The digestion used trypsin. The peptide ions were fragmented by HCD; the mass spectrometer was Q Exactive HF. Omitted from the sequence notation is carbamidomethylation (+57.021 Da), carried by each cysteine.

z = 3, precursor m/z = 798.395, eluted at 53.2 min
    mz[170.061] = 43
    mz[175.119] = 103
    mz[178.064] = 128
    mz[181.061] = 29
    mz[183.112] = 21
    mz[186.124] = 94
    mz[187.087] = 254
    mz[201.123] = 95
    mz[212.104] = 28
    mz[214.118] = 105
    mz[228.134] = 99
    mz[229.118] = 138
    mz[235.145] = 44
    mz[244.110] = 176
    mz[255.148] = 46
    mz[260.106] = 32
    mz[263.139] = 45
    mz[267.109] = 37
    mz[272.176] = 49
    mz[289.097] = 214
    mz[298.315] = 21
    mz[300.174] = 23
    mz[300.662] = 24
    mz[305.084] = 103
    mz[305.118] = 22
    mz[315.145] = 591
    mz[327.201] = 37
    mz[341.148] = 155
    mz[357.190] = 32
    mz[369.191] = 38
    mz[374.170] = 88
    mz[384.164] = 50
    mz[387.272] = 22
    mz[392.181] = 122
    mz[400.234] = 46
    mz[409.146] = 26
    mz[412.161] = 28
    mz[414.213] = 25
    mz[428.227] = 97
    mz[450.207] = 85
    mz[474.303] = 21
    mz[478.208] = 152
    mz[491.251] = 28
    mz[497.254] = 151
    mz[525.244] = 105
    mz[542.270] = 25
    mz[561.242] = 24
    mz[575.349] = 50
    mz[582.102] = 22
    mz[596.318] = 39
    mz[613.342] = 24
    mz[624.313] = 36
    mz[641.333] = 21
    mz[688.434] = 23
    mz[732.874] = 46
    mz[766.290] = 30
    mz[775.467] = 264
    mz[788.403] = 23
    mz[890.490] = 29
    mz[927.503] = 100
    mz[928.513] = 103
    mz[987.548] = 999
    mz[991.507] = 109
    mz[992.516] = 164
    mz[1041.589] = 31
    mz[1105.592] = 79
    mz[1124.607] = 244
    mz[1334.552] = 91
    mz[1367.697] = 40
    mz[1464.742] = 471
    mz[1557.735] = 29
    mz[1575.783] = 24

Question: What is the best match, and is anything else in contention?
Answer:
1) AGWLNVCQPNEHPDSITSVLR (prob. 99%)

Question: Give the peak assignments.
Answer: y1 175.12; y3 387.27; y4 474.30; y5 575.35; y6 688.43; y7 775.47; y8 890.49; y9 987.55; y10 1124.61; y12 1367.70; y13 1464.74; y13^2 732.87; b3 315.15; b4 428.23; b5 542.27; b6 641.33; y14-NH3 1575.78; b5-NH3 525.24; b6-NH3 624.31; a4 400.23; a6 613.34; int(SI-H2O) 183.11; int(NV-CO) 186.12; int(SI) 201.12; int(PN) 212.10; int(NV) 214.12; int(LN) 228.13; int(GW) 244.11; int(VC) 260.11; int(EH) 267.11; int(CQ) 289.10; int(LNV) 327.20; int(PNE) 341.15; int(GWL) 357.19; int(WLN) 414.21